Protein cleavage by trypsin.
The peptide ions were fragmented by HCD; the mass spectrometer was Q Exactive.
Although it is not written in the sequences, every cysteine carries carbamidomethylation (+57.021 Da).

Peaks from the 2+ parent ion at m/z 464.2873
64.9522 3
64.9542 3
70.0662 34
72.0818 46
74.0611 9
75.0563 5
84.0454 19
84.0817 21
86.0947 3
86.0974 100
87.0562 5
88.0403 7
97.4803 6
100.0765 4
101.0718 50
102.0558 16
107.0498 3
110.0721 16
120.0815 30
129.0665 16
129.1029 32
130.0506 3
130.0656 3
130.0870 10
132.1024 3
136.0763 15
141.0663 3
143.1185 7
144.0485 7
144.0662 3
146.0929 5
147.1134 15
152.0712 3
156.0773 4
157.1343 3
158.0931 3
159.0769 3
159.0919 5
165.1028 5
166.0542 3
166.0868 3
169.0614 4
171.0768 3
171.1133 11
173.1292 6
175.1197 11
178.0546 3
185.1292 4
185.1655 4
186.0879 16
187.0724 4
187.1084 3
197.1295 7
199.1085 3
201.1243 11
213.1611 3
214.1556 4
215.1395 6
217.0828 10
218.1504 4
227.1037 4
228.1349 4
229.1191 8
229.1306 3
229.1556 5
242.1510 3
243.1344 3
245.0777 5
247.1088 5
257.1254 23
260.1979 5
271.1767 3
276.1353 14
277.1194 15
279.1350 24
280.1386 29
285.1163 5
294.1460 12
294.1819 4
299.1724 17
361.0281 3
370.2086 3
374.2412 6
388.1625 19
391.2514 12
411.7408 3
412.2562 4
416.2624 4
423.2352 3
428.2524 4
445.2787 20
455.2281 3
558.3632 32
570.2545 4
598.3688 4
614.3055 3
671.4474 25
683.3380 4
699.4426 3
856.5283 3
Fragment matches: Q-NH3 immonium 84.05 | K-NH3 immonium 84.08 | L/I immonium 86.10 | N immonium 87.06 | a2 101.07 | b2 129.07 | y1-H2O 129.10 | y1-NH3 130.09 | y1 147.11 | a3 229.13 | b3 257.13 | y2 260.20 | internal GQI 299.17 | b4 370.21 | y3 374.24 | internal GQIL 412.26 | y4-NH3 428.25 | y4 445.28 | y5 558.36 | y6 671.45 | y8 856.53
Match: AGQILANLK (prob. 0.99)
Modifications: none
Elemental formula: C41H74N12O12
Mass error: +5.5 ppm
Explained intensity: 41%
Backbone bonds with an ion: 8 of 8
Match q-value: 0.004